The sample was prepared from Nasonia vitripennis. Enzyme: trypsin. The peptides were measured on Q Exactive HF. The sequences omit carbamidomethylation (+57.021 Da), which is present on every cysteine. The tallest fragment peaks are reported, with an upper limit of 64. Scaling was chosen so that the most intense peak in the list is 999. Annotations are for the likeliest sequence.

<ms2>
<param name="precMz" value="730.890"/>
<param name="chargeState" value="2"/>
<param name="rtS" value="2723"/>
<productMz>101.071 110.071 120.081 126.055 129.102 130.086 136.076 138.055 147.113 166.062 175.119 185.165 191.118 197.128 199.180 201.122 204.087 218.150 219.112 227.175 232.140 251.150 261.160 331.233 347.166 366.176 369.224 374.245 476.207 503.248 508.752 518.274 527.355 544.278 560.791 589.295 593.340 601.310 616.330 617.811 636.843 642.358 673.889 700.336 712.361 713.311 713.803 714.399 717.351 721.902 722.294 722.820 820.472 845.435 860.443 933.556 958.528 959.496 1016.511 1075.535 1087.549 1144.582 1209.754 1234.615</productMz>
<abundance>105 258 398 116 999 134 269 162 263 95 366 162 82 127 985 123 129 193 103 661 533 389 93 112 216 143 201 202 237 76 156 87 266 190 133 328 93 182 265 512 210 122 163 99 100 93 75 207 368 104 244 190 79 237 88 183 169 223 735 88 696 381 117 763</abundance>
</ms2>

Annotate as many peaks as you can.
| m/z | ion |
|---|---|
| 175.119 | y1 |
| 369.224 | y3 |
| 503.248 | b5 |
| 544.278 | y9^2+ |
| 601.310 | y5 |
| 616.330 | b6 |
| 636.843 | y11^2+ |
| 714.399 | y6 |
| 845.435 | y7 |
| 860.443 | b8 |
| 958.528 | y8 |
| 1087.549 | y9 |
| 1144.582 | y10 |

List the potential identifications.
- STKGELMIMTPPR	highly likely

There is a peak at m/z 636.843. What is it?
m/z 636.843 is due to y11^2+, that is, the last 11 residues (KGELMIMTPPR), charge 2+.

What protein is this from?
non-specific serine/threonine protein kinase (A0A7M7T6N7), residues 8192 to 8204; number of other genes with the same peptide: 9.

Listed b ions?
b5, b6 and b8.

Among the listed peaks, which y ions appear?
y1, y3, y5, y6, y7, y8, y9, y10 and y11.